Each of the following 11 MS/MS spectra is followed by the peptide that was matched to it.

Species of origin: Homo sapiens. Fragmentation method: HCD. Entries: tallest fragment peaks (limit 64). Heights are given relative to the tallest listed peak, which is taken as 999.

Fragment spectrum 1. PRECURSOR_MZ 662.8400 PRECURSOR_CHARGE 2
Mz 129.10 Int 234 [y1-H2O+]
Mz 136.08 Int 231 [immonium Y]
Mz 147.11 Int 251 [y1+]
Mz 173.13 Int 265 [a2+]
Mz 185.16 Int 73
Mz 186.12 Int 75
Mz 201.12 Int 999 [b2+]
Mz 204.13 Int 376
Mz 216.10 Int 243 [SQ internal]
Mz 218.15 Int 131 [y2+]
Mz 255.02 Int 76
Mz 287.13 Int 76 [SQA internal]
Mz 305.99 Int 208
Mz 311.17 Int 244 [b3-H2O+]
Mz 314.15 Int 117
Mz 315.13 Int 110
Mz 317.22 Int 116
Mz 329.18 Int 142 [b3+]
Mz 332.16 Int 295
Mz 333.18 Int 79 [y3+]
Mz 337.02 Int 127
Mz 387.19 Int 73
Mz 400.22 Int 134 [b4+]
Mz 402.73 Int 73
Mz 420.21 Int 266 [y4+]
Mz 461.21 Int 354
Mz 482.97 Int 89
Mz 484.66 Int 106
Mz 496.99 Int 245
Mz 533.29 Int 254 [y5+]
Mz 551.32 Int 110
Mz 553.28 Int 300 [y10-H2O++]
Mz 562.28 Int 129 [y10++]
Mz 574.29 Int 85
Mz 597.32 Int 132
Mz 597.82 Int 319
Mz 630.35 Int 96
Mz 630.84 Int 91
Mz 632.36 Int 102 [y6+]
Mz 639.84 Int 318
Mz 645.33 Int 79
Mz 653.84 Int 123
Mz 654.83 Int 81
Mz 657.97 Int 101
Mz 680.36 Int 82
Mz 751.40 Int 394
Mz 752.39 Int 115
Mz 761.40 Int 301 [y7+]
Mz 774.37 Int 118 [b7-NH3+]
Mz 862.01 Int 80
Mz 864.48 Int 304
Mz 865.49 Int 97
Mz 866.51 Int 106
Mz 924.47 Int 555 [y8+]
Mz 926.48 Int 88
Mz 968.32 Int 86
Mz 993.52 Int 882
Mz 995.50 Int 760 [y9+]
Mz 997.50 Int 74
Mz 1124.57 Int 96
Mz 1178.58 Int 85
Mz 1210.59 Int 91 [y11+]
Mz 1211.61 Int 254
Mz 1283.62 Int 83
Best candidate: ISQAYEVLSDAK as its M+1 isotope (90%)
Bond coverage: 11 of 11

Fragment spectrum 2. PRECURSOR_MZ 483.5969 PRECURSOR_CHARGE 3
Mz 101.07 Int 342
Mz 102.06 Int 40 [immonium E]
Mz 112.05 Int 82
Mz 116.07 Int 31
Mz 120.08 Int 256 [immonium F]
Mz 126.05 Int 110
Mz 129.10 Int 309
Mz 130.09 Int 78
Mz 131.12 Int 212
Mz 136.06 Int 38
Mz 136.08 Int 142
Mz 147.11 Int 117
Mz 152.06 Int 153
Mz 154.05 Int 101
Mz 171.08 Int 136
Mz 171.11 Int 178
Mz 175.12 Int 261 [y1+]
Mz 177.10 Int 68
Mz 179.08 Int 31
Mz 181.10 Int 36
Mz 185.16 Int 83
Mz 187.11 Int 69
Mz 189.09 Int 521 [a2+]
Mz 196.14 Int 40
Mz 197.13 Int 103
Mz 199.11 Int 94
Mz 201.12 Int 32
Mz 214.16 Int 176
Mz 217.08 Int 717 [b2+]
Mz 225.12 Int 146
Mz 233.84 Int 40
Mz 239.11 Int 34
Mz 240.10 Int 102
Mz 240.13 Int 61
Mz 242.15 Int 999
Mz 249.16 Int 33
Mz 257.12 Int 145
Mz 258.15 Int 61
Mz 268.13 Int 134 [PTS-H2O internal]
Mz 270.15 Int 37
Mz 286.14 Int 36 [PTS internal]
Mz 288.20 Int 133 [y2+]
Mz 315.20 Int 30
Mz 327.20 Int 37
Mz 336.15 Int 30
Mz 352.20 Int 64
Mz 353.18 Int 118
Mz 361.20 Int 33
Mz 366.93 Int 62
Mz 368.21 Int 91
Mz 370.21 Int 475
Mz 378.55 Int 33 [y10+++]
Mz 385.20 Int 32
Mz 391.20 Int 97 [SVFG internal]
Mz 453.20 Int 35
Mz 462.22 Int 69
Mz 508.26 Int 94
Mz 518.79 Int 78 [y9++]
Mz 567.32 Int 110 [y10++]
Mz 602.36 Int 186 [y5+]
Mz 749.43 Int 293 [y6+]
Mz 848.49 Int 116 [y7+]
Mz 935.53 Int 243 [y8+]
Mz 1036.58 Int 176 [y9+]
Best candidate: SEVPTSVFGEKLR (99%)
Bond coverage: 9 of 12

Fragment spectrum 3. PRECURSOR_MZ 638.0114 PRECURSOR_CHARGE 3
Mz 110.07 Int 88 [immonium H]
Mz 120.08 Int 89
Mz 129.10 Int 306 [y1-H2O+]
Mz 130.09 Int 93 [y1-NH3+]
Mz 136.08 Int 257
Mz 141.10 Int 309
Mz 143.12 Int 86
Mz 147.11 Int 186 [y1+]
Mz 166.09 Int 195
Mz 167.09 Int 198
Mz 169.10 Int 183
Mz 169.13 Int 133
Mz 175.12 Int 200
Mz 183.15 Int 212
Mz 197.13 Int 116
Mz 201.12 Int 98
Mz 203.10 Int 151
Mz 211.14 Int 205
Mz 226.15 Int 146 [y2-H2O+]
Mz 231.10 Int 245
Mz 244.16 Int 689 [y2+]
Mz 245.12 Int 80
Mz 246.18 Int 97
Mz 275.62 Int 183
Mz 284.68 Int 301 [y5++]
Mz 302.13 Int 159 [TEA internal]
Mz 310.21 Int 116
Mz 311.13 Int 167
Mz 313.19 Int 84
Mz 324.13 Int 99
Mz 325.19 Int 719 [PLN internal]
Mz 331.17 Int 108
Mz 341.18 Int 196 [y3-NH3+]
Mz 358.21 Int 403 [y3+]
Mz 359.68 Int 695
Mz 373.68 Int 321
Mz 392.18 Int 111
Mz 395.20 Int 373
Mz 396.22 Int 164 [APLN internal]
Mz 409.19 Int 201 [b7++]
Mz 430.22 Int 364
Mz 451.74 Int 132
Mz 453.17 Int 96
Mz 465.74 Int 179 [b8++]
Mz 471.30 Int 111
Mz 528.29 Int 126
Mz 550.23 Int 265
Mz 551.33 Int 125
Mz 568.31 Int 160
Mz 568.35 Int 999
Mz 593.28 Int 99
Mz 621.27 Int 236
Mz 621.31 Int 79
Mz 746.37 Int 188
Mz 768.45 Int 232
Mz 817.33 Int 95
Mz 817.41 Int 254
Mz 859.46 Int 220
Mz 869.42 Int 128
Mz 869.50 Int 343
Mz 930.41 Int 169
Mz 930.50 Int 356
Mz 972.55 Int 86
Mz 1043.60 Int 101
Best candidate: [+43.0058]-APEEHPILLTEAPLNPK (90%)
Bond coverage: 6 of 16

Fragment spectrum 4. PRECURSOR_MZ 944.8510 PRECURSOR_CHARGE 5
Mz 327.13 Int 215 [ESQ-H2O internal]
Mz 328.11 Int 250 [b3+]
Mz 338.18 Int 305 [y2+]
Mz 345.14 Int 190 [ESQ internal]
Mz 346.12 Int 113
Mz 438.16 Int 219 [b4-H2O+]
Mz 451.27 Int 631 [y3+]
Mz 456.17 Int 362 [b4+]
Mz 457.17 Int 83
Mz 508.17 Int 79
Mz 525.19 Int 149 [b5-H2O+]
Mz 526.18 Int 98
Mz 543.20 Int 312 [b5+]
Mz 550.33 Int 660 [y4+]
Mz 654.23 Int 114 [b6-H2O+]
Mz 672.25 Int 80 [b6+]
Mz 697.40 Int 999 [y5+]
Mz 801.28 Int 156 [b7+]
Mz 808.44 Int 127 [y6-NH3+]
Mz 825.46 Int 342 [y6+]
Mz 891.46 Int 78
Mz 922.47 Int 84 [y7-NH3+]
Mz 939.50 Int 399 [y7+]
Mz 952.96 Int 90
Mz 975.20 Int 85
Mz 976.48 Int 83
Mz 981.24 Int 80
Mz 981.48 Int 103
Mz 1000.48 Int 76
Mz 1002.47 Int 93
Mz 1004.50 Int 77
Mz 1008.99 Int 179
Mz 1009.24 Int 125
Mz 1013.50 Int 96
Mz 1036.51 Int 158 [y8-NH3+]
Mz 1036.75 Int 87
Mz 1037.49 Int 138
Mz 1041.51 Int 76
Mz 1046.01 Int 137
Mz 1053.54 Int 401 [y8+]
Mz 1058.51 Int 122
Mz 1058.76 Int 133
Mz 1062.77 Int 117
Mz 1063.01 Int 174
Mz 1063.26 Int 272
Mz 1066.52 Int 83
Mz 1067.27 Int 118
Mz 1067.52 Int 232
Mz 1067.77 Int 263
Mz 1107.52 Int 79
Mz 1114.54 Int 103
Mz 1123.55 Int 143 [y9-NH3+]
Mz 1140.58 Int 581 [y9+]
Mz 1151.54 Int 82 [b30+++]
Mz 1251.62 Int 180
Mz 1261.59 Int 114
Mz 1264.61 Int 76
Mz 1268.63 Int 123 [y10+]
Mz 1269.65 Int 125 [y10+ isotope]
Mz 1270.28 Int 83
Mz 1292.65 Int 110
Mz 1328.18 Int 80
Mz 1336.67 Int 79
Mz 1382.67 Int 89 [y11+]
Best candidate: [-17.0265]-QESQSEEIDC[+57.0215]NDKDLFKAVDAALKKYNSQNQSNNQFVLYR (90%)
Bond coverage: 15 of 39

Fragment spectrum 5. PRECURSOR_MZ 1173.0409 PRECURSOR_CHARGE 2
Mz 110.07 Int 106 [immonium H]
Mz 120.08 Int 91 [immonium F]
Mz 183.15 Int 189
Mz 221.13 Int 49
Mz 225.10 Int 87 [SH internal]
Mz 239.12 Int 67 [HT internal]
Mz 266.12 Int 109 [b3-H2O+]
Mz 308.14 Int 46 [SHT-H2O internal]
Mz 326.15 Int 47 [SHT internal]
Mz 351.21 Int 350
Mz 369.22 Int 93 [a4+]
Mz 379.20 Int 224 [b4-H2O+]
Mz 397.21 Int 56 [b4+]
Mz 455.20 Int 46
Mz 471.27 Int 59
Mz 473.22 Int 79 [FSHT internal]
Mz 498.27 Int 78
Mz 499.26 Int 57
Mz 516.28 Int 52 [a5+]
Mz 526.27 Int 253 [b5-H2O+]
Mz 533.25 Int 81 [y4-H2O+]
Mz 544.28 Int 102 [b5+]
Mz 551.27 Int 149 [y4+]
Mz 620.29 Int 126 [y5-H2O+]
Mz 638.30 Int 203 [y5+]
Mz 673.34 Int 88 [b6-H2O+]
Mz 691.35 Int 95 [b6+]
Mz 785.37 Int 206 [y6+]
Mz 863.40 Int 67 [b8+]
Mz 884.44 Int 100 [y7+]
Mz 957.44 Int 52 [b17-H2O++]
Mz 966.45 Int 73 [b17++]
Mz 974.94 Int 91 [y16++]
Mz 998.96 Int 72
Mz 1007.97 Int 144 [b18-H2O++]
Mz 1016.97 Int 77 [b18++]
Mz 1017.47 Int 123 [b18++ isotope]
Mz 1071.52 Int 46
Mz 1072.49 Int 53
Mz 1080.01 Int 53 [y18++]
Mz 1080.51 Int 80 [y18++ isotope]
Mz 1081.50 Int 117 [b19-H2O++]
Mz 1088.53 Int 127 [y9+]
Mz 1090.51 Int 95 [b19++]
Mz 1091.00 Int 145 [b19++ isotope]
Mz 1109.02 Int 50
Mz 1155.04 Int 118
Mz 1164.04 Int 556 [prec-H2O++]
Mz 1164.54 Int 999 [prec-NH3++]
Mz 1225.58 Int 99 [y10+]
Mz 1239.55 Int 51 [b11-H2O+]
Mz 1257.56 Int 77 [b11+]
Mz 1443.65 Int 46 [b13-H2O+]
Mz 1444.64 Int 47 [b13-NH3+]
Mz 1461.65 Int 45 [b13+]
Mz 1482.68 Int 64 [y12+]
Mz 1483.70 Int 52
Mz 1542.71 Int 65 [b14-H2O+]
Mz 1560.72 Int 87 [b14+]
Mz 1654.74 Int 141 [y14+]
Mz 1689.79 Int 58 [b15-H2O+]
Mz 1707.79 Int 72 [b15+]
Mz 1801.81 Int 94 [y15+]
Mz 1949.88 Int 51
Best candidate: EGPIFFGDEQHGFVFSHTFF (99%)
Bond coverage: 14 of 19

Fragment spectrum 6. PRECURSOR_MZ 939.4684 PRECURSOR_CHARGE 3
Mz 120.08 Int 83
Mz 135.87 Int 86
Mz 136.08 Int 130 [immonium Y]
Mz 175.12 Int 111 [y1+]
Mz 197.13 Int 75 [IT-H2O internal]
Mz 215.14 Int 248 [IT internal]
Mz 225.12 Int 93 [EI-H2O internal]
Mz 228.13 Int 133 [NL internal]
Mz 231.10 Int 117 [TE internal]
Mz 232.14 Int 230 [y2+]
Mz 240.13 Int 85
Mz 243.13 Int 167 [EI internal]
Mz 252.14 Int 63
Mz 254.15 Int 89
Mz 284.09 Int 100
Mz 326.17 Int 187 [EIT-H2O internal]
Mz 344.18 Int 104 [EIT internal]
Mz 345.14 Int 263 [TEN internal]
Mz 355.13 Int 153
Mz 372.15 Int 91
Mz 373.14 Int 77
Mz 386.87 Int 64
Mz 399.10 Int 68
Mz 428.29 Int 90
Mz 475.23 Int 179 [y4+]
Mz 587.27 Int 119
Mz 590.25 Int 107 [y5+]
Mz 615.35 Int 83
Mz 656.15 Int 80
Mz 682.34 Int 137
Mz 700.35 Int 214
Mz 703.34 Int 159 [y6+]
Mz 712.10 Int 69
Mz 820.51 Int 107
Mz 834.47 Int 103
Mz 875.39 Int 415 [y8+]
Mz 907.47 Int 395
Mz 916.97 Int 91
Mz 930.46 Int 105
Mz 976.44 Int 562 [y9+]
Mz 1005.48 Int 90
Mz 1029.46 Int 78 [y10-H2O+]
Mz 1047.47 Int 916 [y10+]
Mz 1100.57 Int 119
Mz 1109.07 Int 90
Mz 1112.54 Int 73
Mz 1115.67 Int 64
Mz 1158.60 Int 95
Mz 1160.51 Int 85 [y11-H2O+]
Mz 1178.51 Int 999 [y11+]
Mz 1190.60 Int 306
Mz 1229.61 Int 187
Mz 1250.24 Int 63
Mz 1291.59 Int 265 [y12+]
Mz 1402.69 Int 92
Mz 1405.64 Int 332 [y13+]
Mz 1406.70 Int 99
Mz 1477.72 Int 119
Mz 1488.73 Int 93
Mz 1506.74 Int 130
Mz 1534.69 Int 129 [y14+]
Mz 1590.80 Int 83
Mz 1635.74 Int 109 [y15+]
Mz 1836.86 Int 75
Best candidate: PLPGYRVREITENLMATGDLDQDGR (99%)
Bond coverage: 13 of 24

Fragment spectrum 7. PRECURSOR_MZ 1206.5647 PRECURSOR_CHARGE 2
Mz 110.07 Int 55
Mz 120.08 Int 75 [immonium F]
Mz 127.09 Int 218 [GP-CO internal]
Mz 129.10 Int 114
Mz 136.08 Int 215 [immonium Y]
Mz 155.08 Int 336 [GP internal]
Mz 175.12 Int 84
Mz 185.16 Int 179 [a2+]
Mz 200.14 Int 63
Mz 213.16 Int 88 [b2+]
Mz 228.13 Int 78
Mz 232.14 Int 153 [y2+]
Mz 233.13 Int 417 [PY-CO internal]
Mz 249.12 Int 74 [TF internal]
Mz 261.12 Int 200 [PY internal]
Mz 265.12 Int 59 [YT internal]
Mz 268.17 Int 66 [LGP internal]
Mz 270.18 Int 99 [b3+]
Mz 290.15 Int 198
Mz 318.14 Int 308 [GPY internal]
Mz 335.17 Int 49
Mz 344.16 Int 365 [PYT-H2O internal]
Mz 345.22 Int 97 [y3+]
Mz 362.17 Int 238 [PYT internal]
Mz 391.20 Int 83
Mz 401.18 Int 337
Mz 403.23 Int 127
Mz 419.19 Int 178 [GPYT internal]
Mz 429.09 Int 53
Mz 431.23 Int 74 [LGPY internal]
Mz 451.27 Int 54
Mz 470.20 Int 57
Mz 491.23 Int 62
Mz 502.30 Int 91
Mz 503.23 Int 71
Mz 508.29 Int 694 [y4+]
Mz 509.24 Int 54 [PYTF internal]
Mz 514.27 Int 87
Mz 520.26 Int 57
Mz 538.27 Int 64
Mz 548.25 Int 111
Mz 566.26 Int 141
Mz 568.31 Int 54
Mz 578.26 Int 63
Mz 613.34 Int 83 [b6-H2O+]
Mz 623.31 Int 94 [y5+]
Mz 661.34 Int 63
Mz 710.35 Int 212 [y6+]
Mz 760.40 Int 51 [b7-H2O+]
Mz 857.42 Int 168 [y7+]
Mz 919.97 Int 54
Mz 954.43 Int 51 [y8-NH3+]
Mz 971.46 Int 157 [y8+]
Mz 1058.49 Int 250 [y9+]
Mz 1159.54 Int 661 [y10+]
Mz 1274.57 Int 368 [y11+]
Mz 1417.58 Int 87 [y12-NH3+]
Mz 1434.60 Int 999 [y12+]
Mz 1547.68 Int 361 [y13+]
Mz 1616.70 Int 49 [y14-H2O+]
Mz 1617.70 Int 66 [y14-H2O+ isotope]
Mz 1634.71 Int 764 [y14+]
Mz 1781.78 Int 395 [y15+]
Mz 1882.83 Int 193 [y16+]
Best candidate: VLGPYTFSIC[+57.0215]DTSNFSDYIRG (99%)
Bond coverage: 17 of 20

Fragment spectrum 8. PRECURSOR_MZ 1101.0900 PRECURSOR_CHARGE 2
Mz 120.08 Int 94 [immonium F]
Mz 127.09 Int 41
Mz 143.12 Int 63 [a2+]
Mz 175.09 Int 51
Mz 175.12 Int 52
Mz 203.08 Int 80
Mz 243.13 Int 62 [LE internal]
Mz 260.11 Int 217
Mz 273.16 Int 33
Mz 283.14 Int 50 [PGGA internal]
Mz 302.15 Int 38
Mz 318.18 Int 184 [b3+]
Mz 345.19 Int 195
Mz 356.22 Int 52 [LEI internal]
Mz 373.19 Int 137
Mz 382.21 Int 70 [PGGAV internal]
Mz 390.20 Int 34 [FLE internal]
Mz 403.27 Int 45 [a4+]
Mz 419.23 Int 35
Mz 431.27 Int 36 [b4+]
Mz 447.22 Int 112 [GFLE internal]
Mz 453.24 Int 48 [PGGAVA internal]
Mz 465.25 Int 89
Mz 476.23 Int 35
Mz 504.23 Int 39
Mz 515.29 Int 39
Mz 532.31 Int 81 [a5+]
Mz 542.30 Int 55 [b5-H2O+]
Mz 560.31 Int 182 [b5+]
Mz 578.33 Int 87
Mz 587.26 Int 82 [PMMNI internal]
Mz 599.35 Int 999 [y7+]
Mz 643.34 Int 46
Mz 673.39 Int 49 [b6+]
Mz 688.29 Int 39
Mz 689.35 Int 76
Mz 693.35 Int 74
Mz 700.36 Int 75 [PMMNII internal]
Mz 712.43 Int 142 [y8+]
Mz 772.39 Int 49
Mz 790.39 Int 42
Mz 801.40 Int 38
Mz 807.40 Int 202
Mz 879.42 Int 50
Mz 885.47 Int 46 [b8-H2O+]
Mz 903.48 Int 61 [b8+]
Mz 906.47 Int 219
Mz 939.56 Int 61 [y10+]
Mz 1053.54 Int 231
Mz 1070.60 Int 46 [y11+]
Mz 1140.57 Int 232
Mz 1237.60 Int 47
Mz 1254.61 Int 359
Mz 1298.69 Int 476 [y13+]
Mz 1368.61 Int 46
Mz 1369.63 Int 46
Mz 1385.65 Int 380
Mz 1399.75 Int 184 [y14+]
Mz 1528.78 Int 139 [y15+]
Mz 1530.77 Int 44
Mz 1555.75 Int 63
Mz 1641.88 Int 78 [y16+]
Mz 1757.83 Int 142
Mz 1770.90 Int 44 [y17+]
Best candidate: LGFLEIETPMMNIIPGGAVAK (99%)
Bond coverage: 10 of 20

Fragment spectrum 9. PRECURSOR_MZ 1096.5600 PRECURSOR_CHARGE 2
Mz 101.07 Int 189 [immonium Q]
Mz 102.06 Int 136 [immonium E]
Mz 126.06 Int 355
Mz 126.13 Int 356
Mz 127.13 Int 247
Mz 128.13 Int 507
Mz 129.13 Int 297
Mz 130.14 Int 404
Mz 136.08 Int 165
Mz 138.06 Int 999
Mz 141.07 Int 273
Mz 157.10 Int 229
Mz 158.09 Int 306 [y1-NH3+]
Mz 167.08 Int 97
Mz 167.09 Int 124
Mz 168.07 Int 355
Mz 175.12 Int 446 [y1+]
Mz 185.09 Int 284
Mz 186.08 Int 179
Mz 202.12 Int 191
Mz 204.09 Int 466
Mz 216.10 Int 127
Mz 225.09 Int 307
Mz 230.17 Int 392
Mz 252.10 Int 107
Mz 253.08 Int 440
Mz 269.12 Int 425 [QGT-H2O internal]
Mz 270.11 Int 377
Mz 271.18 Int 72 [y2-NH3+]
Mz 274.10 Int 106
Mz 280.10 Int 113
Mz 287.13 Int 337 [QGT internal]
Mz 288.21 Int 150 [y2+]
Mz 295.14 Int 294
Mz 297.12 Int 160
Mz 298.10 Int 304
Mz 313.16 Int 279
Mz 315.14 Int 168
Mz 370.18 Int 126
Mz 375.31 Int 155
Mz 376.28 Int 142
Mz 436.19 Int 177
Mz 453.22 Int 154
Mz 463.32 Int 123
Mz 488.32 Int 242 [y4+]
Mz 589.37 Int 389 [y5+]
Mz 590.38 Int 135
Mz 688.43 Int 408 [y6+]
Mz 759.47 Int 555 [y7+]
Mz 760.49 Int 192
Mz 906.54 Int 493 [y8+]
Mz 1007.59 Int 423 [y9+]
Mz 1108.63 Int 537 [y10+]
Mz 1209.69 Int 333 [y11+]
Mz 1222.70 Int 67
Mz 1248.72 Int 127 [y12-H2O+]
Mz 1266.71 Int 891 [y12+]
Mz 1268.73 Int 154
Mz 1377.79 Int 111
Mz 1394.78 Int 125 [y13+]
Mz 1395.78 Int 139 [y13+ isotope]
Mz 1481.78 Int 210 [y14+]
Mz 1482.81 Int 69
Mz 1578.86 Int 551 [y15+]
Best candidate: [+42.0106]-ASRQEPSQGTTTFAVTSILR (90%)
Bond coverage: 14 of 19

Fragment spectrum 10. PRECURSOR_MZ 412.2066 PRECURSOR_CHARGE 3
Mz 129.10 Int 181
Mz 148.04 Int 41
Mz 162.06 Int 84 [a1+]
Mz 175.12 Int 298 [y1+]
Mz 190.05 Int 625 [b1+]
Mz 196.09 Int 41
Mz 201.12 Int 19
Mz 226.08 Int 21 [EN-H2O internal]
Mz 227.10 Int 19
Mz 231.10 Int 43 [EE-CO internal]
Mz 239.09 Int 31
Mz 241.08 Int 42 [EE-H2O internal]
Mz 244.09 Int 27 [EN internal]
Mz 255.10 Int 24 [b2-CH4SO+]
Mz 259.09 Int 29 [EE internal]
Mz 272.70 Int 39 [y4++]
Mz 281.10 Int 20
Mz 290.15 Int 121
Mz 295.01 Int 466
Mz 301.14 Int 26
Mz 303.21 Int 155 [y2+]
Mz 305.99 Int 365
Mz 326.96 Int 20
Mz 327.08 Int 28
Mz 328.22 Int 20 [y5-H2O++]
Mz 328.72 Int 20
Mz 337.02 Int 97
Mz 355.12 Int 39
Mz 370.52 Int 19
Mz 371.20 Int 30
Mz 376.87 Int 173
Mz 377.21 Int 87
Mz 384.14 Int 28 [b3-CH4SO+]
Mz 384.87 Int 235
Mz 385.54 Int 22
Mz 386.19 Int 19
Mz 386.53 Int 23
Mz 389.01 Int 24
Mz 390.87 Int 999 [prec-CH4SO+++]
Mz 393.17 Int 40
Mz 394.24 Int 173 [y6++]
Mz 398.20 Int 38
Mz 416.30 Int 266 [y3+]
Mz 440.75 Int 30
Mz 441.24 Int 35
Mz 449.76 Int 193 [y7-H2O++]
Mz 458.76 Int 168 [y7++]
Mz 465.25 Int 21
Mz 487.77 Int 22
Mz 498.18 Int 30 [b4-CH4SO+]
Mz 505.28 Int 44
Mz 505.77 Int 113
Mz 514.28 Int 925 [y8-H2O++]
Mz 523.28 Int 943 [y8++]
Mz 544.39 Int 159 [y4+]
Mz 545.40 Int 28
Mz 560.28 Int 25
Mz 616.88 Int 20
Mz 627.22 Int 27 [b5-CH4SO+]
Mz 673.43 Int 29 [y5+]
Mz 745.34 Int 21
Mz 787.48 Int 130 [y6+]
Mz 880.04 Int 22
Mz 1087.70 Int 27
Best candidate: [+42.0106]-M[+15.9949]EENEKLKR (99%)
Bond coverage: 8 of 8

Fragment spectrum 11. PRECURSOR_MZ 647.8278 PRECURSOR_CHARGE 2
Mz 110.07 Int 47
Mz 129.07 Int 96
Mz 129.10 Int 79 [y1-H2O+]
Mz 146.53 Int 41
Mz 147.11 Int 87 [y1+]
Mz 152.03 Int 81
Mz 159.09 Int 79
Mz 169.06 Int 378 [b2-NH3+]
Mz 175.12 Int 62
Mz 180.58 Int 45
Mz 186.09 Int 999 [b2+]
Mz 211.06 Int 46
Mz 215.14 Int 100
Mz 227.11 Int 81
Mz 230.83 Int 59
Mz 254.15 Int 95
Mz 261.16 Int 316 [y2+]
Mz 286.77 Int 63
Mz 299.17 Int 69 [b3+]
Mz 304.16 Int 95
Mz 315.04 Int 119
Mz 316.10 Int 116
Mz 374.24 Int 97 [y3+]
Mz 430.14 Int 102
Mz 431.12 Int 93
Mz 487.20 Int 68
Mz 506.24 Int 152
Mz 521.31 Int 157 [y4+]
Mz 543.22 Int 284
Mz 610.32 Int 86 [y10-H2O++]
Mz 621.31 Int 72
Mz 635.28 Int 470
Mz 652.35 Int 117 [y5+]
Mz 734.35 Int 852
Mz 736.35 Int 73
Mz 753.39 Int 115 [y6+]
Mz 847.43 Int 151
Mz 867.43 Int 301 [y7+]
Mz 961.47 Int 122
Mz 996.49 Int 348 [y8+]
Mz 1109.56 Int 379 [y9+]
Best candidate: GQIENTMFINK (99%)
Bond coverage: 9 of 10